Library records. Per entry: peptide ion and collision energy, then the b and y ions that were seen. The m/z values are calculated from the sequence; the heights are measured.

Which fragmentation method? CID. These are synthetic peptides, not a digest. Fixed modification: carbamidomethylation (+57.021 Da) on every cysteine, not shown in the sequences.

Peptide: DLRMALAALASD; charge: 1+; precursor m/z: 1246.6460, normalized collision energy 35
700.381 (1.0%) (b6),
771.418 (2.0%) (b7),
842.455 (2.0%) (b8),
955.539 (4.0%) (b9),
1018.535 (3.0%) (y10),
1026.576 (4.0%) (b10),
1113.609 (15.0%) (b11),
1131.619 (100.0%) (y11)

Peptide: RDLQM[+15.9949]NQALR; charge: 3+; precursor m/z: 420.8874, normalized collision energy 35
175.119 (22.9%) (y1),
244.153 (2.9%) (y4(2+)),
257.143 (18.6%) (b4(2+)),
272.135 (2.9%) (b2),
288.203 (28.6%) (y2),
301.174 (8.6%) (y5(2+)),
330.660 (61.4%) (b5(2+)),
359.240 (100.0%) (y3),
374.692 (31.4%) (y6(2+)),
385.219 (17.1%) (b3),
387.682 (24.3%) (b6(2+)),
438.721 (4.3%) (y7(2+)),
451.711 (85.7%) (b7(2+)),
487.299 (47.1%) (y4),
495.263 (2.9%) (y8(2+)),
513.278 (45.7%) (b4),
543.772 (24.3%) (b9(2+)),
601.342 (32.9%) (y5),
660.313 (10.0%) (b5),
748.377 (10.0%) (y6),
774.356 (1.4%) (b6)

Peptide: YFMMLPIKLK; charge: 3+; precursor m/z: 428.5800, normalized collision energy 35
299.718 (6.0%) (y5(2+)),
311.139 (15.0%) (b2),
356.260 (1.0%) (y6(2+)),
421.780 (6.0%) (y7(2+)),
442.180 (2.0%) (b3),
487.300 (100.0%) (y8(2+)),
560.835 (24.0%) (y9(2+)),
573.220 (3.0%) (b4),
598.429 (9.0%) (y5),
686.304 (1.0%) (b5),
711.513 (2.0%) (y6)